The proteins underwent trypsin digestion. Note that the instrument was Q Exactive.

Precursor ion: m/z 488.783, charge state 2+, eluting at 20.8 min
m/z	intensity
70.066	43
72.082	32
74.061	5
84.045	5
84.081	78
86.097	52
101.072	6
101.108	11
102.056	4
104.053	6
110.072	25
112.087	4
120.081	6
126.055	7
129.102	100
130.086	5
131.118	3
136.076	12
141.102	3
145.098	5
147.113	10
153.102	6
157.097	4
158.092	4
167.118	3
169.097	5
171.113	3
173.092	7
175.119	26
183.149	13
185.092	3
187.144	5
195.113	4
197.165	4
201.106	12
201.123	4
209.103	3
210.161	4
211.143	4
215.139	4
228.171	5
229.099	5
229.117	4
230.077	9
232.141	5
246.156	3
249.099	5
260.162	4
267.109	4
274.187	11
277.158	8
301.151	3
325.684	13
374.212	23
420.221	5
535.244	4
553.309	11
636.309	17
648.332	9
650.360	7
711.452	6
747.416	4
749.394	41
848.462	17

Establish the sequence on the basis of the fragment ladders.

The precursor is at m/z 488.783, its charge is 2+, and its neutral mass is 975.551 Da.

The y series is read from the C-terminus and starts from water plus a proton (19.018):
y1 175.119: +156.101 = R
y2 246.156: +71.037 = A
y3 374.212: +128.056 = Q
y5 636.309: +262.097 = a gap that may be D + F, or M + M (this step gives no order)
y6 749.394: +113.085 = L/I
y7 848.462: +99.068 = V
Going from the last y ion to the whole peptide (MH+): 128.10 = K

What the steps support is KVL<262.097>QAR; they leave the rest open. Mass does not tell L from I, so L stands for either.

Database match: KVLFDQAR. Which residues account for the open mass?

- FD: calculated 262.095, observed 262.097
Total: 975.550 Da calculated, 975.551 Da from the precursor.

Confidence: near certain, 99%
Explained peaks:
72.08: immonium V
84.05: immonium Q-NH3
84.08: immonium K-NH3
86.10: immonium L/I
101.07: immonium Q
101.11: a1
112.09: immonium R-NH3
120.08: immonium F
158.09: y1-NH3
175.12: y1
210.16: b2-H2O
211.14: b2-NH3
228.17: b2
246.16: y2
374.21: y3
636.31: y5
749.39: y6
848.46: y7